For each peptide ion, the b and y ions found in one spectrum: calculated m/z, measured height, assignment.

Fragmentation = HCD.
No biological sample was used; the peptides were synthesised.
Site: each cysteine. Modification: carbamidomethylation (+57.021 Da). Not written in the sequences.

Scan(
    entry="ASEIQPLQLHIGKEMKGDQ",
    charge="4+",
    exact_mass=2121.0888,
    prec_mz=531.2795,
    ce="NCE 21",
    data=[
    (531.952, 1000, "y14^3+"),
    (797.424, 545, "y14^2+"),
    (612.333, 370, "y16^3+"),
    (655.347, 334, "y17^3+"),
    (574.638, 262, "y15^3+"),
    (159.076, 237, "b2"),
    (684.358, 202, "y18^3+"),
    (288.119, 181, "b3"),
    (692.356, 140, "y12^2+"),
    (401.203, 116, "b4"),
    (529.262, 86, "b5"),
    (861.454, 57, "y15^2+"),
    (503.255, 45, "y9^2+"),
    (628.327, 41, "y11^2+"),
    (571.785, 25, "y10^2+"),
    (626.314, 25, "b6"),
    (147.076, 22, "y1"),
    (748.898, 16, "y13^2+"),
    (499.601, 12, "y13^3+"),
    (892.419, 9, "y8"),
    (659.347, 8, "b18^3+"),
    (447.220, 6, "y4"),
    (917.996, 6, "y16^2+"),
    (461.906, 6, "y12^3+"),
    (279.137, 4, "y7^3+")
]
)

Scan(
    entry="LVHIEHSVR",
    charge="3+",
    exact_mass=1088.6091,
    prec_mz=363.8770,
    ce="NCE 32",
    data=[
    (627.321, 1000, "y5"),
    (740.405, 773, "y6"),
    (498.278, 539, "y4"),
    (361.219, 538, "y3"),
    (439.236, 494, "y7^2+"),
    (175.119, 341, "y1"),
    (350.219, 183, "b3"),
    (249.643, 182, "y4^2+"),
    (274.187, 122, "y2"),
    (370.706, 93, "y6^2+"),
    (213.160, 49, "b2"),
    (314.164, 36, "y5^2+"),
    (488.770, 35, "y8^2+"),
    (877.464, 18, "y7"),
    (463.303, 14, "b4")
]
)

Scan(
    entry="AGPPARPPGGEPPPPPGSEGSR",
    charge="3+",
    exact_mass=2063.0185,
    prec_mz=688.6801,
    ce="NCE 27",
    data=[
    (490.743, 1000, "y10^2+"),
    (1084.553, 434, "b12"),
    (542.780, 356, "b12^2+"),
    (591.307, 312, "b13^2+"),
    (883.427, 292, "y9"),
    (786.374, 270, "y8"),
    (442.217, 256, "y9^2+"),
    (539.270, 242, "y11^2+"),
    (987.501, 232, "b11"),
    (919.961, 230, "y19^2+"),
    (871.434, 195, "y18^2+"),
    (980.480, 175, "y10"),
    (393.691, 118, "y8^2+"),
    (639.833, 103, "b14^2+"),
    (226.119, 94, "b3"),
    (1181.606, 49, "b13"),
    (494.254, 38, "b11^2+"),
    (323.171, 36, "b4")
]
)

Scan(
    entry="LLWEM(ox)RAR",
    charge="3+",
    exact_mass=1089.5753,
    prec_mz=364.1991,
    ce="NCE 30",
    data=[
    (432.711, 1000, "y6^2+"),
    (489.253, 465, "y7^2+"),
    (275.150, 218, "y4^2+"),
    (175.119, 177, "y1"),
    (339.671, 126, "y5^2+"),
    (227.175, 88, "b2"),
    (246.156, 65, "y2"),
    (201.632, 28, "y3^2+"),
    (402.257, 14, "y3"),
    (678.335, 11, "y5")
]
)